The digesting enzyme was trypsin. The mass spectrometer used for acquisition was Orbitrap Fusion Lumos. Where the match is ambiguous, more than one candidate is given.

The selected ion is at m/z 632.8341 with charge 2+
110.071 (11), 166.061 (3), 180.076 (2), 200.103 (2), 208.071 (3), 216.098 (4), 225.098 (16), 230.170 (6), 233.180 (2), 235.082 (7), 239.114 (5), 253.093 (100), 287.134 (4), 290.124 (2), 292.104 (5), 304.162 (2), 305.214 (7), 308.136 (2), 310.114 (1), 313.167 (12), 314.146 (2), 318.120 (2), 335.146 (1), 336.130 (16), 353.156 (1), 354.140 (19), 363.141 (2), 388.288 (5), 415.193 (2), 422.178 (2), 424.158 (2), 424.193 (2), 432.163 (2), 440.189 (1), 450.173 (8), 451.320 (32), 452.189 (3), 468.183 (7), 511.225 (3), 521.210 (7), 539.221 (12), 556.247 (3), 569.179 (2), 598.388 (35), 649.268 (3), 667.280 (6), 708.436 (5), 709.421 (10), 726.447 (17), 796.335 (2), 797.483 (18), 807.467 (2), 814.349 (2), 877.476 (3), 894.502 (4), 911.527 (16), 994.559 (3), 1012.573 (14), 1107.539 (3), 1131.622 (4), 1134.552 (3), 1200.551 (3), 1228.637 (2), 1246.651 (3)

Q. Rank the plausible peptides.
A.
* DHTNAQFK(tmtpro) (99%)

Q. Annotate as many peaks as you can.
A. 110.071 imm. H | 200.103 internal AQ | 216.098 internal TN | 225.098 a2 | 235.082 b2-H2O | 239.114 internal HT | 253.093 b2 | 287.134 internal TNA | 305.214 intact tag | 314.146 internal NAQ | 335.146 internal HTN-H2O | 336.130 b3-H2O | 353.156 internal HTN | 354.140 b3 | 415.193 internal TNAQ | 424.193 internal HTNA | 440.189 a4 | 450.173 b4-H2O | 451.320 y1 | 468.183 b4 | 511.225 a5 | 521.210 b5-H2O | 539.221 b5 | 598.388 y2 | 649.268 b6-H2O | 667.280 b6 | 708.436 y3-H2O | 709.421 y3-NH3 | 726.447 y3 | 796.335 b7-H2O | 797.483 y4 | 814.349 b7 | 894.502 y5-NH3 | 911.527 y5 | 994.559 y6-H2O | 1012.573 y6 | 1131.622 y7-H2O

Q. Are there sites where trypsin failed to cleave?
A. None present.

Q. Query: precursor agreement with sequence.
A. Calculated m/z 632.8339 implies an error of +0.3 ppm.

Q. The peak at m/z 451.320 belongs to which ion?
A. The ion at m/z 451.320 is y1, corresponding to the last residue (K), charge 1+.